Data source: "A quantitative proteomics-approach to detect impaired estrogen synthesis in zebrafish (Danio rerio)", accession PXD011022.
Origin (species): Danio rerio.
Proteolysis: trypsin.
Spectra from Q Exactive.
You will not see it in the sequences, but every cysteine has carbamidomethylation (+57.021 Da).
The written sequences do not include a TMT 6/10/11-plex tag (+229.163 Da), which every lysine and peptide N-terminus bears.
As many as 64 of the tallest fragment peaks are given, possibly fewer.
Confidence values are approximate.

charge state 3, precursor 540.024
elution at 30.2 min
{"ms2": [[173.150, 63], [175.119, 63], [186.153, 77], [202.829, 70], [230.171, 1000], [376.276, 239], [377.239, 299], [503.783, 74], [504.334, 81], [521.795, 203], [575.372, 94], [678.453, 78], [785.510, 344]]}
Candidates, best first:
1. FVKPLAQK (0.99)
Modifications: only the fixed ones
Calculated monoisotopic mass: 1617.0586 Da
Explained intensity: 77%
Cleavages seen: 5 of 7
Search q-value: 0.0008
From protein: Cochlin isoform X1 (coch, A0AC58HMA5)
Protein positions: 347-354
Taxon: Danio rerio
Order not fixed by the main ion series: V2-K3, P4-L5
Peak labels: 376.276 y1; 504.334 y2; 575.372 y3; 785.510 y5; 377.239 b1; 230.171 tag ion